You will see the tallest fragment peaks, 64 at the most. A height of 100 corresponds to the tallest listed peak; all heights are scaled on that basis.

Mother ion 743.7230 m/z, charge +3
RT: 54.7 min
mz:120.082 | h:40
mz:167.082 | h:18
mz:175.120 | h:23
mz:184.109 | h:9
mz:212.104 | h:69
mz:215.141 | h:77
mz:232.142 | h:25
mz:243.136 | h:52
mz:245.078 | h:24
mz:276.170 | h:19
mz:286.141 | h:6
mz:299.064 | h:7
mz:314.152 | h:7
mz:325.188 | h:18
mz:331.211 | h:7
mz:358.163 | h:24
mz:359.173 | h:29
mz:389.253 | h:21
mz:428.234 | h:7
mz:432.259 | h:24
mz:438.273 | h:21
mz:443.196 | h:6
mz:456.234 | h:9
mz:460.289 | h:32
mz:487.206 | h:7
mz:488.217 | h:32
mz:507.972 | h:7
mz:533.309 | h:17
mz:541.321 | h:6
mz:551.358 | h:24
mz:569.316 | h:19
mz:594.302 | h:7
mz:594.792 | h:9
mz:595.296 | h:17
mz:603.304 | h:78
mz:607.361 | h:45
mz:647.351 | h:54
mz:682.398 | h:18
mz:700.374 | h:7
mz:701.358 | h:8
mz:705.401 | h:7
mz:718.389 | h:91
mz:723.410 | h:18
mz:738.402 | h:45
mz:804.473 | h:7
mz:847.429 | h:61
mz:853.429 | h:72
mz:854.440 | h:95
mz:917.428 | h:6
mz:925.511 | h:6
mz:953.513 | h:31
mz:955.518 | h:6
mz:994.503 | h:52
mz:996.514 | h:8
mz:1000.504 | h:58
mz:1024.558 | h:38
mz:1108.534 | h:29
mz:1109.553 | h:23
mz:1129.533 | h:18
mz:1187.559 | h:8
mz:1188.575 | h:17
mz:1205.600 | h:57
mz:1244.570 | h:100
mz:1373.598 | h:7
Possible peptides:
1. MPGGLLLGDVAPNFEANTTVGR (near certain, 99%)
Elemental formula: C97H157N27O31S; Theoretical neutral mass: 2228.1260 Da; Precursor error: +9.5 ppm; From protein: Peroxiredoxin-6 (PRDX6, P30041); Organism: Homo sapiens
Peak labels: {"120.082": "Imm-F", "175.120": "y1", "184.109": "internal PN-CO", "212.104": "internal PN", "232.142": "y2", "286.141": "internal LGD", "325.188": "internal PGGL", "331.211": "y3", "359.173": "internal PNF", "428.234": "a5", "432.259": "y4", "438.273": "internal PGGLL", "456.234": "b5", "488.217": "internal PNFE", "533.309": "y5", "541.321": "a6", "551.358": "internal PGGLLL", "569.316": "b6", "594.302": "y11-H2O^2", "594.792": "y11-NH3^2", "603.304": "y11^2", "647.351": "y6", "682.398": "b7", "700.374": "y7-H2O", "701.358": "y7-NH3", "718.389": "y7", "847.429": "y8", "953.513": "b10", "994.503": "y9", "1024.558": "b11", "1108.534": "y10", "1188.575": "y11-NH3", "1205.600": "y11"}

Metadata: Taxon: Homo sapiens. The digest was prepared with trypsin. How were the ions fragmented? By HCD.